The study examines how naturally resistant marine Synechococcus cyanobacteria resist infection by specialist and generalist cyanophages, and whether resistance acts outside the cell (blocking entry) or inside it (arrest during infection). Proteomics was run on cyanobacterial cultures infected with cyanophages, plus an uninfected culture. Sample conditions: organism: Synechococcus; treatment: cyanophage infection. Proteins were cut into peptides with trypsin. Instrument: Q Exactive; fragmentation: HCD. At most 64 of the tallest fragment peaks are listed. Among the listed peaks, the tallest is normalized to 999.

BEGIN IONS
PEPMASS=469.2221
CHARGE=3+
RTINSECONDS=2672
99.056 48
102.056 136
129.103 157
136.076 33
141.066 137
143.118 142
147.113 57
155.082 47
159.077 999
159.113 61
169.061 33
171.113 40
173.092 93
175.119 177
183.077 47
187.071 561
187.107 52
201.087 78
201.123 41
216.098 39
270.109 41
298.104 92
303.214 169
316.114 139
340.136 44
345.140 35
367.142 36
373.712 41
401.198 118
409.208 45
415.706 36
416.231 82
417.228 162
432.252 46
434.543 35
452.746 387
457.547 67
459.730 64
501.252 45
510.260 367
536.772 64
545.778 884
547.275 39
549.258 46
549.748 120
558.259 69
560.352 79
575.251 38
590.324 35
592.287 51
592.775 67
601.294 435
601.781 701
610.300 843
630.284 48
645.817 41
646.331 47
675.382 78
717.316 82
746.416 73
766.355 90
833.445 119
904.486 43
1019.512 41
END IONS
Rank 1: DAEAN[+0.9840]ASADKEKR
Posterior probability: 99%
Formula: C55H92N18O25 | Monoisotopic mass: 1404.6481 Da | Error: -2.6 ppm | Bond coverage: 12 of 12 | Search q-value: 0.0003 | Order not fixed by the main ion series: none
Labelled peaks: a_2 (159.077); y_10²⁺ (545.778); y_11²⁺ (610.300); y_11-NH3²⁺ (601.781); b_2 (187.071); y_11-H2O²⁺ (601.294); y_8²⁺ (452.746); y_9²⁺ (510.260); y_1 (175.119); y_2 (303.214); y_7²⁺ (417.228); b_3 (316.114); imm(E) (102.056); y_7 (833.445); AE-CO internal (173.092); b_3-H2O (298.104); y_4 (560.352); y_5 (675.382); AE internal (201.087); y_6 (746.416); y_10-H2O²⁺ (536.772); AE-H2O internal (183.077); y_3 (432.252); y_9-H2O²⁺ (501.252); y_8 (904.486); y_9 (1019.512); y_6²⁺ (373.712); y_12²⁺ (645.817); AN[+0.9840]AS internal (345.140); b_2-H2O (169.061)